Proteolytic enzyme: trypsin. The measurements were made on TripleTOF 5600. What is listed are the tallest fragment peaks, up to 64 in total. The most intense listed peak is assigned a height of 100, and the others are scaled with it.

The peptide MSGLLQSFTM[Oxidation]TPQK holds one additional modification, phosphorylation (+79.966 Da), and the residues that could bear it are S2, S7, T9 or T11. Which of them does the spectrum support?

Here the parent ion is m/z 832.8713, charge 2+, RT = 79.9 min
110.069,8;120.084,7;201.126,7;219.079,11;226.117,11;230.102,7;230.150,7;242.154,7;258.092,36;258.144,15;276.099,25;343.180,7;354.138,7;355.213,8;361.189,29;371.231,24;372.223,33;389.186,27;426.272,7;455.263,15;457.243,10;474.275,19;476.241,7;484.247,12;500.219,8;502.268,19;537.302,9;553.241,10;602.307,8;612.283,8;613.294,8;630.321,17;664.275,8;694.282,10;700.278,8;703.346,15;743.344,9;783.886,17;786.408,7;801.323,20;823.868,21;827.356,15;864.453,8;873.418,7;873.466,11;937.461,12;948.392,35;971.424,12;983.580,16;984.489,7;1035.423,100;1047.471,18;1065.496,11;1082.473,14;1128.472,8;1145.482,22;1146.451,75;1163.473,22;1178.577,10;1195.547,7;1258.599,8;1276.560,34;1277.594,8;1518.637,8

y4 at 553.241 and y5 at 700.278 can be explained by T11 but not by T9. The assignment to T11 agrees with y4 at 553.241, y6 at 801.323 and y7 at 948.392, while the assignment to S7 does not. The ion evidence from y7 at 948.392, y8 at 1035.423 and y10 at 1276.560 matches a modified T11 and not a modification on S2. Site assignment: T11 (MSGLLQSFTM[Oxidation]T[Phospho]PQK).

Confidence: confident, 99%
Peak identities: 372.223 is y3, 553.241 is y4, 700.278 is y5, 801.323 is y6, 948.392 is y7, 1035.423 is y8, 1163.473 is y9, 1276.560 is y10, 219.079 is b2, 276.099 is b3, 389.186 is b4, 502.268 is b5, 630.321 is b6, 1518.637 is b13, 258.144 is y2-NH3, 455.263 is y4-H3PO4, 602.307 is y5-H3PO4, 703.346 is y6-H3PO4, 937.461 is y8-H3PO4, 971.424 is y8-CH4SO, 1065.496 is y9-H3PO4, 1145.482 is y9-H2O, 1146.451 is y9-NH3, 1178.577 is y10-H3PO4, 258.092 is b3-H2O, 613.294 is b6-NH3, 1195.547 is b11-H3PO4, 361.189 is a4, 474.275 is a5, 783.886 is precursor-H3PO4^2+, 823.868 is precursor-H2O^2+, 226.117 is int(PQ), 371.231 is int(SGLL)